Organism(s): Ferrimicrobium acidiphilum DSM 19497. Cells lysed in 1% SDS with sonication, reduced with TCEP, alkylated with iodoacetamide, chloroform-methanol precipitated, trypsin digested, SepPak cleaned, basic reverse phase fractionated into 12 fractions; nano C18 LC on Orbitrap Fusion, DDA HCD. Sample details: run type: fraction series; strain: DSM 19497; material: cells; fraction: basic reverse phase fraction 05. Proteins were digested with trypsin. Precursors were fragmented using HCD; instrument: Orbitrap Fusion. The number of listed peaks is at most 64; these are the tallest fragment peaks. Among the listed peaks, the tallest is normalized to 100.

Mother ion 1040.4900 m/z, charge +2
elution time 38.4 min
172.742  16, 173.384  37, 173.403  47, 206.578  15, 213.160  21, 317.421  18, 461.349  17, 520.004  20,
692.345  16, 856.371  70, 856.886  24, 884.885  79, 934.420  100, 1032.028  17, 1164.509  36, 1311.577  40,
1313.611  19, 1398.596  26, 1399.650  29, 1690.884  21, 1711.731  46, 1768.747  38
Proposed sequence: LVVGPDTSFEDDIDDSISR
ID confidence: probable, 90%
Alternatives: none found
Modified residues: none
Precursor mass error: +0.5 ppm
Explained intensity: 61%
Cleavages seen: 6 of 18
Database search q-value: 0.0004
From protein: RNA polymerase sigma factor SigA (sigA, A0A0D8FTL8)
Species: Ferrimicrobium acidiphilum
Order not fixed by the main ion series: L1-V2, P5-T7, E10-R19
Peak identities:
213.16: b2
856.37: y15 2+
884.89: y16 2+
934.42: y17 2+
1164.51: y10
1311.58: y11
1398.60: y12
1711.73: y15
1768.75: y16